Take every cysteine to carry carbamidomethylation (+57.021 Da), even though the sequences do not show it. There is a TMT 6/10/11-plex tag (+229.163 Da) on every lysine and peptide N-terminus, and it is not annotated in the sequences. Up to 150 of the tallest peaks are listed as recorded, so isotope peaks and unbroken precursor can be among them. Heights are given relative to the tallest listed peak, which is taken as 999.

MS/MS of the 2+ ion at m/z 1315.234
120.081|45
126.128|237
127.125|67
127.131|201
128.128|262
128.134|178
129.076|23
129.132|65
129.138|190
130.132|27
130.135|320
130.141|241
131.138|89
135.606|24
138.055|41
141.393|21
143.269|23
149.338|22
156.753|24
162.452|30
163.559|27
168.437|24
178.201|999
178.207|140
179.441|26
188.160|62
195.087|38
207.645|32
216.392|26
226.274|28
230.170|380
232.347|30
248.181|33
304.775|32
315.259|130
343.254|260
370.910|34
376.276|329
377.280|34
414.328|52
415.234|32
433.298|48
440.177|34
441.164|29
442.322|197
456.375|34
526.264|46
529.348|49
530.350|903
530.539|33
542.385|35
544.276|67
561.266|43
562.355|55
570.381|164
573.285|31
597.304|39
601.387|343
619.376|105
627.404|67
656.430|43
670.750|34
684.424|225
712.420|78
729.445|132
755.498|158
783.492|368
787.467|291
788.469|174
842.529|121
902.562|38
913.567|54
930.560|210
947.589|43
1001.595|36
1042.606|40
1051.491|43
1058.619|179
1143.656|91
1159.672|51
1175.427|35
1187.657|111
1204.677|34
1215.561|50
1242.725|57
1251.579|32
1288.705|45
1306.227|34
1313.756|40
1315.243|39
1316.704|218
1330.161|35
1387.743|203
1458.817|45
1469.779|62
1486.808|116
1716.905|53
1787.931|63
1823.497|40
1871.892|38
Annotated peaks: y3 (530.350), intact tag (230.170), b6 (783.492), y4 (601.387), y1 (376.276), reporter (130.135), reporter (128.128), b1 (343.254), reporter (130.141), reporter (126.128), b5 (684.424), b7 (930.560), b11 (1387.743), reporter (127.131), b2 (442.322), reporter (129.138), b8 (1058.619), reporter (128.134), b3 (570.381), a6 (755.498), y5 (729.445), a1 (315.259), y6 (842.529), b12 (1486.808), b9 (1187.657), y9 (1143.656), reporter (131.138), y5-NH3 (712.420), reporter (127.125), b4 (627.404), reporter (129.132), b15 (1787.931), b12-NH3 (1469.779), y10 (1242.725), y7 (913.567), b14 (1716.905), a2 (414.328), a9 (1159.672), y2 (433.298), immonium F (120.081), a12 (1458.817), a5 (656.430), y8 (1042.606), a7 (902.562), a3 (542.385), parent-H2O^2 (1306.227), y1 isotope (377.280), reporter (130.132)
Proposed peptides:
  LVQGGVFQEEAVTEALQAPGK (prob. 99%)
Modified residues: only the fixed ones; Theoretical neutral mass: 2628.4529 Da; Matched intensity: 68%; Cleavages seen: 19 of 20; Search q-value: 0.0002; Species: Mus musculus; Neutral mass: 2628.453 Da

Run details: Sample origin: Mus musculus. Conditions of this sample: run type: fraction series; material: liver; genotype: Hlcs floxed; time: 24 h fasted; tmt mix: eGFP-injected control and iCre-injected Hlcs liver knockout; fraction: 5. The peptides result from digestion with trypsin. Data were collected with HCD fragmentation on Orbitrap Fusion Lumos.